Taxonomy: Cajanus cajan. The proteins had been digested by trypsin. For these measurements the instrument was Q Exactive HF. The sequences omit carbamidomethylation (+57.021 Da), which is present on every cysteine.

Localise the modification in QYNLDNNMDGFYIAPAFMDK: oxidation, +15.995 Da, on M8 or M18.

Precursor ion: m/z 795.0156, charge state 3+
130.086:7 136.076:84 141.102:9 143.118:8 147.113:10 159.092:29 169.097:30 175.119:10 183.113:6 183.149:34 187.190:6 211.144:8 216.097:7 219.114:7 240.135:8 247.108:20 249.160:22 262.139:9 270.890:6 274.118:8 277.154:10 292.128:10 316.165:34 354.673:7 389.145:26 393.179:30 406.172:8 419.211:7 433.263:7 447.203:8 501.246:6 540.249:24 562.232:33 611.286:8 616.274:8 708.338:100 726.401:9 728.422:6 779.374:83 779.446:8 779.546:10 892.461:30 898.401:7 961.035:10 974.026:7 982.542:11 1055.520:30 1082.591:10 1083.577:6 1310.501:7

y6 at 708.338, y7 at 779.374 and y8 at 892.461: consistent with M8, not with M18. So it is M8: QYNLDNNM[Oxidation]DGFYIAPAFMDK.

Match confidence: 99%
Ion assignments:
y6	708.338
immonium Y	136.076
y7	779.374
PAF internal	316.165
PAFMD internal	562.232
AP internal	169.097
y8	892.461
y9	1055.520
y3	393.179
b3-NH3	389.145
y4	540.249
YI-CO internal	249.160
b2	292.128
YI internal	277.154
y1	147.113
AP-CO internal	141.102
y2	262.139
y5	611.286
b2-H2O	274.118
PAFM internal	447.203
b3	406.172
APA internal	240.135
b5-H2O	616.274
AF internal	219.114
y6++	354.673
y1-NH3	130.086
b11-H2O	1310.501
b4-H2O	501.246